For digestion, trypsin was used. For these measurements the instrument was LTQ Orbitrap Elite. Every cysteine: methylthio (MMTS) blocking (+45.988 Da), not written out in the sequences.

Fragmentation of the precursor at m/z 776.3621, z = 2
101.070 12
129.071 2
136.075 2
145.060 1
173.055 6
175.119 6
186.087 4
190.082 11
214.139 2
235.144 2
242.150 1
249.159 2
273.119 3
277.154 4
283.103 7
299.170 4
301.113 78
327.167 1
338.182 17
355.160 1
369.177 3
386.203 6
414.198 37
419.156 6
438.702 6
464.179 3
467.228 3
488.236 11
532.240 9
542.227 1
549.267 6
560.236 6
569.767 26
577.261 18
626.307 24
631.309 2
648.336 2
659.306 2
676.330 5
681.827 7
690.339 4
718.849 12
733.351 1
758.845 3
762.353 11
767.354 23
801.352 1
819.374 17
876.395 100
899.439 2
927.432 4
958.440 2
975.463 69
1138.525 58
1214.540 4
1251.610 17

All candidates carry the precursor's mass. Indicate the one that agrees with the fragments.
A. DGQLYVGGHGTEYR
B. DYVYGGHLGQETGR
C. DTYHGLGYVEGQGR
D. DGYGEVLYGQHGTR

The peptide is DGQLYVGGHGTEYR (A). The b and y ion matches total 23 for A, 2 for B, 2 for C and 4 for D.

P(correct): 99%
Matched peaks: 101.070 is immonium Q | 136.075 is immonium Y | 145.060 is a2 | 173.055 is b2 | 175.119 is y1 | 186.087 is int GQ | 242.150 is int QL | 249.159 is int LY-CO | 273.119 is a3 | 277.154 is int LY | 283.103 is b3-H2O | 299.170 is int GQL | 301.113 is b3 | 338.182 is y2 | 386.203 is a4 | 414.198 is b4 | 438.702 is y8²⁺ | 467.228 is y3 | 488.236 is y9²⁺ | 549.267 is a5 | 560.236 is b5-NH3 | 569.767 is y10²⁺ | 577.261 is b5 | 626.307 is y11²⁺ | 648.336 is a6 | 659.306 is b6-NH3 | 676.330 is b6 | 681.827 is y12-NH3²⁺ | 690.339 is y12²⁺ | 718.849 is y13²⁺ | 733.351 is b7 | 762.353 is y6 | 767.354 is precursor-H2O²⁺ | 819.374 is y7 | 876.395 is y8 | 899.439 is a9 | 927.432 is b9 | 958.440 is y9-NH3 | 975.463 is y9 | 1138.525 is y10 | 1214.540 is b12 | 1251.610 is y11